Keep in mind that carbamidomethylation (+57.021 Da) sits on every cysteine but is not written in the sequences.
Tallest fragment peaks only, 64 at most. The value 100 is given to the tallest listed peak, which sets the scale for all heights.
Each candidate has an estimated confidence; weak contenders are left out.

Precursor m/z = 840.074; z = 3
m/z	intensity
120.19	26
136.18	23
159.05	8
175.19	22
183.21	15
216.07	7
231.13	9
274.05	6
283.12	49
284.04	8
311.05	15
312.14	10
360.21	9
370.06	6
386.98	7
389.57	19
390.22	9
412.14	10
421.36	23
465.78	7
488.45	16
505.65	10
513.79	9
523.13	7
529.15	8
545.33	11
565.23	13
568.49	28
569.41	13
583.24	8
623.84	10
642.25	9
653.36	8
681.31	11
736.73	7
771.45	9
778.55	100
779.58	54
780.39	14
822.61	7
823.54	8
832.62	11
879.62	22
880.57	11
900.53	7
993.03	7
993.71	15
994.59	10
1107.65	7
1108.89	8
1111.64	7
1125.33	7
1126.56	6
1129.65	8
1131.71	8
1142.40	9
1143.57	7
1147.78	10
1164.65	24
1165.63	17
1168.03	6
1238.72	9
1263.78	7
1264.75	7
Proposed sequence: FYTEEGNWDLVGNNTPIFFVR
Match probability: 0.99
Calculated mass: 2517.1965 Da
Backbone bonds with an ion: 11 of 20
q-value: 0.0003
Neutral mass: 2517.200 Da
Stretches of unproven order: F1-T3, E4-D9, P16-I17, F19-V20
Marked peaks: Imm-F at 120.19, Imm-Y at 136.18, Imm-W at 159.05, y1 at 175.19, a2 at 283.12, b3 at 412.14, y3 at 421.36, y4 at 568.49, y4 isotope at 569.41, y10^2+ at 583.24, b5-17 at 653.36, y6 at 778.55, y6 isotope at 779.58, b7-18 at 823.54, y7 at 879.62, y7 isotope at 880.57, y8 at 993.71, y8 isotope at 994.59, y9 at 1107.65, b9 at 1142.40, b9 isotope at 1143.57, y10 at 1164.65, y10 isotope at 1165.63, y11 at 1263.78, y11 isotope at 1264.75

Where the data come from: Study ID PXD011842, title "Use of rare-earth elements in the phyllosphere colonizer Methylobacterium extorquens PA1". This sample is of Methylorubrum extorquens PA1 origin. The sample: strain: PA1; material: bacterial cells. The proteins underwent trypsin digestion. Setup: Orbitrap Fusion, HCD. MS2 resolution: low (0.5 m/z tolerance).